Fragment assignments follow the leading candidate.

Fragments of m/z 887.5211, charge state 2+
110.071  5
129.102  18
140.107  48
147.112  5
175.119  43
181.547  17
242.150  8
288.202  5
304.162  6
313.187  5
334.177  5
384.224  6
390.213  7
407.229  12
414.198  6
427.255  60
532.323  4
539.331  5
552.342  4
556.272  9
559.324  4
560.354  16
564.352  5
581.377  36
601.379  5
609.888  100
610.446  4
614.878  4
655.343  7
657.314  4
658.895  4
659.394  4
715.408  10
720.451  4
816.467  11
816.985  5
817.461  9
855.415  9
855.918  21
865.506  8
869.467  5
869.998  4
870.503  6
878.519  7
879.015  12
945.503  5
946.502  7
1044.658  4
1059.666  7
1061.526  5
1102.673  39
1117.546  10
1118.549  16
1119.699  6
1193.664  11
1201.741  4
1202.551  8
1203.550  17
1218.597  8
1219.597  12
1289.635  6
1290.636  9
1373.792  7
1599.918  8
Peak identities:
y1 175.119
y2 288.202
y5 581.377
y9 1119.699
y9++ 560.354
y10++ 609.888
b4 384.224
b6 556.272
b7 655.343
b11 1193.664
b15 1599.918
y5-NH3 564.352
y6-NH3 720.451
y9-NH3 1102.673
y10-NH3 1201.741
y10-NH3++ 601.379
y12-NH3 1373.792
parent-H2O++ 878.519
parent-NH3++ 879.015
internal-GK[Propionyl] 242.150
internal-AGK[Propionyl] 313.187
internal-GK[Propionyl]GD 414.198
internal-PTK[Propionyl]R 539.331
Best match: AAGK[Propionyl]GDVPTK[Propionyl]RPPVLR - 40% or other - 60%
Measured neutral mass: 1773.028 Da

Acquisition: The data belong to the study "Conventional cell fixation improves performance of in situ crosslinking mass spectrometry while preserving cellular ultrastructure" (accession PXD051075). Species listed for the study: Escherichia coli and Homo sapiens. Sample details: strain: A549; material: cells; treatment: 4% formaldehyde fixation; dose: 1 mM labeling reagent; time: 30 min labeling; medium: Ham's F-12K with 10% FBS. Digested with trypsin. Instrument used: Orbitrap Eclipse. Fragmentation used: HCD.